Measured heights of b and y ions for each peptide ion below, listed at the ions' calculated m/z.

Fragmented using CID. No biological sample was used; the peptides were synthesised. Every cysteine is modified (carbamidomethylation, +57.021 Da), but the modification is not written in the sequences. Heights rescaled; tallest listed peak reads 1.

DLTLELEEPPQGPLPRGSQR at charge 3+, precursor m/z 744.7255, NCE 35
	330.166 = 0.02 = b3
	350.696 = 0.01 = y6(2+)
	443.250 = 0.01 = b4
	484.275 = 0.05 = y9(2+)
	572.293 = 0.06 = b5
	645.357 = 1.00 = y12(2+)
	685.377 = 0.08 = b6
	700.385 = 0.03 = y6
	709.879 = 0.27 = y13(2+)
	774.400 = 0.25 = y14(2+)
	813.469 = 0.01 = y7
	814.419 = 0.11 = b7
	830.942 = 0.25 = y15(2+)
	895.463 = 0.16 = y16(2+)
	943.462 = 0.26 = b8
	952.005 = 0.07 = y17(2+)
	1002.529 = 0.05 = y18(2+)

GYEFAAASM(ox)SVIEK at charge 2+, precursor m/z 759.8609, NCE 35
	276.155 = 0.08 = y2
	350.135 = 0.07 = b3
	389.239 = 0.23 = y3
	405.207 = 0.02 = y7(2+)
	440.726 = 0.01 = y8(2+)
	488.308 = 0.14 = y4
	497.203 = 0.05 = b4
	568.240 = 0.14 = b5
	575.340 = 0.18 = y5
	585.297 = 0.09 = y11(2+)
	639.277 = 0.21 = b6
	649.818 = 0.02 = y12(2+)
	710.314 = 0.30 = b7
	722.375 = 0.26 = y6
	731.350 = 0.14 = y13(2+)
	797.346 = 0.06 = b8
	809.407 = 0.82 = y7
	880.444 = 0.89 = y8
	944.382 = 0.09 = b9
	951.482 = 1.00 = y9
	1022.519 = 0.46 = y10
	1031.414 = 0.08 = b10
	1130.482 = 0.15 = b11
	1169.587 = 0.19 = y11
	1243.566 = 0.17 = b12
	1372.609 = 0.13 = b13

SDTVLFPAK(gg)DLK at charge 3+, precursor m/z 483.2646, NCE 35
	147.113 = 0.01 = y1
	203.066 = 0.21 = b2
	260.197 = 0.46 = y2
	304.114 = 0.05 = b3
	309.184 = 0.03 = y4(2+)
	344.703 = 0.01 = y5(2+)
	375.224 = 0.06 = y3
	393.229 = 1.00 = y6(2+)
	403.182 = 0.07 = b4
	466.764 = 0.40 = y7(2+)
	516.266 = 0.15 = b5
	523.306 = 0.63 = y8(2+)
	537.285 = 0.01 = b9(2+)
	572.840 = 0.18 = y9(2+)
	594.798 = 0.16 = b10(2+)
	617.362 = 0.14 = y4
	623.364 = 0.94 = y10(2+)
	651.340 = 0.02 = b11(2+)
	663.335 = 0.14 = b6
	680.877 = 0.07 = y11(2+)
	688.399 = 0.07 = y5
	785.452 = 0.30 = y6
	932.520 = 0.05 = y7
	1045.604 = 0.02 = y8